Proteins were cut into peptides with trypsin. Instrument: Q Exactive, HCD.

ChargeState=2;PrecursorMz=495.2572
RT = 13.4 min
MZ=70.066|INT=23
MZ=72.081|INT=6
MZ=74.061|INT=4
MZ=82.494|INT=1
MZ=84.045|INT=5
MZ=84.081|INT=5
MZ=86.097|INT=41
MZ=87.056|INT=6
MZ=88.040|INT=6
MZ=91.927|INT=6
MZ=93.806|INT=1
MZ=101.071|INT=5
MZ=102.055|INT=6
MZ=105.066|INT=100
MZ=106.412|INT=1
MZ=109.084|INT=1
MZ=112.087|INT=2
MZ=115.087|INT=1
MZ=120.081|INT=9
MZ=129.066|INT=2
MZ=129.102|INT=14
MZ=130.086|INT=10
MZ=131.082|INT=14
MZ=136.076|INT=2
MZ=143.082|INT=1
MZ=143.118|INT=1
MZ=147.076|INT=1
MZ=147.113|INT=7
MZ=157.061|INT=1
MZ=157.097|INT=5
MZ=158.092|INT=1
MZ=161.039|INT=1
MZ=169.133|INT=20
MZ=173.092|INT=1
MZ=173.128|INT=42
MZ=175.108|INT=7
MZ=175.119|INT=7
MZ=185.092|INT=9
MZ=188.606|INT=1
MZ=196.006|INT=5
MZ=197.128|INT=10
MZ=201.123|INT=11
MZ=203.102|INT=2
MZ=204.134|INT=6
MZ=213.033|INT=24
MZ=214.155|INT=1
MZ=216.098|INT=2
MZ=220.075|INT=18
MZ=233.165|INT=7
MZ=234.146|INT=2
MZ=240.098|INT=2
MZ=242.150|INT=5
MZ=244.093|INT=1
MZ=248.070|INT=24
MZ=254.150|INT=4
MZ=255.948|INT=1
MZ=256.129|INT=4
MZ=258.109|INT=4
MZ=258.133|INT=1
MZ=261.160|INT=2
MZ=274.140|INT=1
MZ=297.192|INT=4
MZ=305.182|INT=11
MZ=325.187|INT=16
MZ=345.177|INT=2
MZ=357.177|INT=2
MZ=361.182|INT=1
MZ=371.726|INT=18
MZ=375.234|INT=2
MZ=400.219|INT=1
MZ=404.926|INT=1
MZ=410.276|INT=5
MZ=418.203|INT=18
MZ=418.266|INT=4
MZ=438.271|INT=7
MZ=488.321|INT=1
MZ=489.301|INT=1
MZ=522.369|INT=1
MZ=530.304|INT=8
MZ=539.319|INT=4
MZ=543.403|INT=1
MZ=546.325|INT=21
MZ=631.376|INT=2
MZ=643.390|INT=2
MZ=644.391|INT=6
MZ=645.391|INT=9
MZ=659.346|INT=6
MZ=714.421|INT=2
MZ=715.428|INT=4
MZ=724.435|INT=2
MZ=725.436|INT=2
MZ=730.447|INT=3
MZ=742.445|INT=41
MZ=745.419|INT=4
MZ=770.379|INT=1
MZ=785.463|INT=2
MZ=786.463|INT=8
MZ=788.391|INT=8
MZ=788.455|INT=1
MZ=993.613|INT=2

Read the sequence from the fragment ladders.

Since the precursor at m/z 495.2572 has charge 2+, its neutral mass is 988.500 Da.

Start at 19.018 (water plus a proton) and follow the y series from the C-terminus:
y1 147.113: +128.095 = K
y2 204.134: +57.021 = G
y3 305.182: +101.048 = T
y4 418.266: +113.084 = L/I
y5 489.301: +71.035 = A
y6 546.325: +57.024 = G
y7 645.391: +99.066 = V
y8 742.445: +97.054 = P
End of the y ladder to MH+: 247.06 = maybe C(+57.02) + S; order not shown

Reading, N- to C-terminus: [gap 247.06]PVGALTGK (unresolved stretches are given as masses). L = Leu or Ile.

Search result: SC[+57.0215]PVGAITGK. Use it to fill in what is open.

- SC[+57.0215]: calculated 247.063, observed 247.06
Total: 988.501 Da calculated, 988.500 Da from the precursor.

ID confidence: 99%
Peak assignments:
- y8, 742.45
- imm. L/I, 86.10
- b2, 248.07
- imm. P, 70.07
- y6, 546.33
- a2, 220.08
- y8²⁺, 371.73
- int(PVGA), 325.19
- y1-H2O, 129.10
- y3, 305.18
- y1-NH3, 130.09
- y7, 645.39
- y1, 147.11
- int(PVGAI), 438.27
- y2, 204.13
- imm. V, 72.08
- imm. K-NH3, 84.08
- int(GAI), 242.15
- int(PVGAIT), 539.32
- int(PVG), 254.15
- imm. T, 74.06
- y4, 418.27
- y8-H2O, 724.44
- y5, 489.30
Further peaks fit a co-eluting peptide: TTAAIGQGIR (2+, m/z 494.28): y1 175.12, b2 203.10, b3 274.14, b4 345.18, y5 530.30, y6 643.39, y7 714.42, y8 785.46